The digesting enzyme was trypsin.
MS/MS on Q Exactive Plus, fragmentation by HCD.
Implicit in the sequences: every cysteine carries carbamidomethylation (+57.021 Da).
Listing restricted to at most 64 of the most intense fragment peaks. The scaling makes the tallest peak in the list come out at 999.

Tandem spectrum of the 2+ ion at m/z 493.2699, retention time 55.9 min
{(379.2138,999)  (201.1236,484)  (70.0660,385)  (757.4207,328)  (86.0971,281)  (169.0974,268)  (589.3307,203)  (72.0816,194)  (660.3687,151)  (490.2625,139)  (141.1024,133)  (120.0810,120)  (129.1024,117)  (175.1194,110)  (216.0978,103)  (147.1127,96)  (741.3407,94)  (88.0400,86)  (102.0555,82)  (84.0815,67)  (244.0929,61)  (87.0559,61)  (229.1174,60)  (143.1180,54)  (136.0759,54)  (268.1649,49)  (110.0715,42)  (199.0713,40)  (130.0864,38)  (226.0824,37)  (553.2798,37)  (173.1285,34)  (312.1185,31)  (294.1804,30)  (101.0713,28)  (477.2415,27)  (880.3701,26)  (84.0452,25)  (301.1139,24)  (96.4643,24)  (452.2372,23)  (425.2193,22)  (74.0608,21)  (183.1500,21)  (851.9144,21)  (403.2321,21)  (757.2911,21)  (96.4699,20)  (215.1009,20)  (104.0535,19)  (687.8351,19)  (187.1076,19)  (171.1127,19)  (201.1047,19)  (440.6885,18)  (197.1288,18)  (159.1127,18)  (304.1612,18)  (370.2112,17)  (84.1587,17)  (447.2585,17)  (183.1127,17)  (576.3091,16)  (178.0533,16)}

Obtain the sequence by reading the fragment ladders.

The neutral mass is 984.525 Da for the 2+ precursor at m/z 493.2699.

The y ions, taken from the C-terminus, build up from water plus a proton (19.018):
y1 175.1194: +156.1016 = R
y2 304.1612: +129.0418 = E
y3 403.2321: +99.0709 = V
y4 490.2625: +87.0304 = S
y5 589.3307: +99.0682 = V
y6 660.3687: +71.0380 = A
y7 757.4207: +97.0520 = P
End of the y ladder to MH+: 228.11 = a gap, perhaps D + L/I, or E + V, or M + P

What the steps support is [gap 228.11]PAVSVER; they leave the rest open.

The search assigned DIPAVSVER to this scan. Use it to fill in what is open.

- DI: calculated 228.111, observed 228.11
Peptide mass: 984.524 Da (calculated).

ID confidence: almost certain, 99%
Assignments: 70.0660: imm(P), 72.0816: imm(V), 84.0452: imm(E-18), 86.0971: imm(L/I), 88.0400: a1, 102.0555: imm(E), 141.1024: int PA-28, 143.1180: int AV-28, 159.1127: int VS-28, 169.0974: int PA, 171.1127: int AV, 175.1194: y1, 187.1076: int VS, 201.1236: a2, 229.1174: b2, 268.1649: int PAV, 304.1612: y2, 370.2112: y7-18(2+), 379.2138: y7(2+), 403.2321: y3, 490.2625: y4, 589.3307: y5, 660.3687: y6, 757.4207: y7